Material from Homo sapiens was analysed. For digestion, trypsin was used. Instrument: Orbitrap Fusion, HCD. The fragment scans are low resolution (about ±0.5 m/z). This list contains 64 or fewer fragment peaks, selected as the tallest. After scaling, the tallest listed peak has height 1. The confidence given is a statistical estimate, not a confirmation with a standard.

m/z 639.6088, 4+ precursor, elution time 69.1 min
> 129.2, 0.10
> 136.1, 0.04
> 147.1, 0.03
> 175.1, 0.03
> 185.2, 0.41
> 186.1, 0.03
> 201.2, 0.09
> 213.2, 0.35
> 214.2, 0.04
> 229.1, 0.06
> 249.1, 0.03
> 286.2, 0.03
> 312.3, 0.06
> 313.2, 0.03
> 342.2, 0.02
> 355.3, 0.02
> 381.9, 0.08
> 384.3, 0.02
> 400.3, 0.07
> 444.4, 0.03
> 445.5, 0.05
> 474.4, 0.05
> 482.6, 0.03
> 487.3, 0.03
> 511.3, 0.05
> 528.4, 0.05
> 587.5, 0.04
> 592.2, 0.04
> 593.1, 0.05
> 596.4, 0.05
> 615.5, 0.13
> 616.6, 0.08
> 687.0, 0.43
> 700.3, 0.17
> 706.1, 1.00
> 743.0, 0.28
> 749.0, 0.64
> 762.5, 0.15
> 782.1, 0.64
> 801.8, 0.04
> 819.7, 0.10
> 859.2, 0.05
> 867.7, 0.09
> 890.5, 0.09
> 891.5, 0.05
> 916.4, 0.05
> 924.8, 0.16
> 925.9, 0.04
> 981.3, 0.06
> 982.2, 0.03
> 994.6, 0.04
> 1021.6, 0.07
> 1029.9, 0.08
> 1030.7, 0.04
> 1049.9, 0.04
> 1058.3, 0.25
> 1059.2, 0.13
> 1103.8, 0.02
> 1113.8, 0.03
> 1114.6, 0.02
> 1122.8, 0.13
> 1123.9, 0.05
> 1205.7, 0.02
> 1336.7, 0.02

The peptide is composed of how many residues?
Peptide length = 22 residues.

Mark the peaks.
y1-18	129.2
y1	147.1
a2	185.2
b2	213.2
y2-17	286.2
b3	312.3
y6^2	381.9
y3	400.3
y4	528.4
y5	615.5
y17^3	687.0
y18^3	706.1
y19-18^3 or y19-17^3	743.0
y19^3	749.0
y6	762.5
y20^3	782.1
y21^3	819.7
y14^2	867.7
y7	890.5
y7+i	891.5
y15^2	924.8
y16^2	981.3
y8	1021.6
y17^2	1029.9
y18^2	1058.3
y19-18^2	1113.8
y19^2	1122.8
b11	1205.7

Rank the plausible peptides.
VLVEGPLNNLRESLMQFSKPRK, probability 99%

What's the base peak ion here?
That peak, m/z 706.1, is y18^3: the last 18 residues (GPLNNLRESLMQFSKPRK), charge 3+.

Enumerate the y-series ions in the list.
y1, y3, y4, y5, y6, y7, y8, y14, y15, y16, y17, y18, y19, y20 and y21.

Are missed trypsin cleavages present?
It contains 2, located after R11 and R21.